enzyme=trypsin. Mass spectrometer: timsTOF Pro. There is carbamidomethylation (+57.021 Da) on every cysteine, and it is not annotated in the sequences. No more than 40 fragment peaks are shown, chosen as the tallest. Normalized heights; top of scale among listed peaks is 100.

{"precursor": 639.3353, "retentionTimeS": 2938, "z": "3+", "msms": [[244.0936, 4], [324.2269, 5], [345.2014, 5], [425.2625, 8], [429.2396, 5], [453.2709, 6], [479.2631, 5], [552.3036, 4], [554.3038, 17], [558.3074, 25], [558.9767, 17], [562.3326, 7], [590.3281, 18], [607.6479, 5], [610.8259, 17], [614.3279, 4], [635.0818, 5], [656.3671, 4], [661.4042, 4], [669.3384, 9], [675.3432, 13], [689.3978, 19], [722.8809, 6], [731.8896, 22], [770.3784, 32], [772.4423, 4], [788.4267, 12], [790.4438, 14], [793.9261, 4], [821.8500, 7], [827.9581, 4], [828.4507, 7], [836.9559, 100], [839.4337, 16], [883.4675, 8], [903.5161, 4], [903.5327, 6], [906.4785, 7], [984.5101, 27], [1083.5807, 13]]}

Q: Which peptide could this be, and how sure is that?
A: DQPLIEHVTITDEHIR
Certainty: confident, 99%

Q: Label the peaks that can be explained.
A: 244.0936 is b2, 324.2269 is internal PLI, 425.2625 is y3, 453.2709 is internal PLIE, 479.2631 is internal IEHV, 554.3038 is y4, 558.3074 is y14+++, 590.3281 is internal PLIEH, 610.8259 is y10++, 669.3384 is y5, 675.3432 is y11++, 689.3978 is internal PLIEHV, 722.8809 is y12-H2O++, 731.8896 is y12++, 770.3784 is y6, 788.4267 is y13++, 827.9581 is y14-H2O++, 828.4507 is y14-NH3++, 836.9559 is y14++, 883.4675 is y7, 984.5101 is y8, 1083.5807 is y9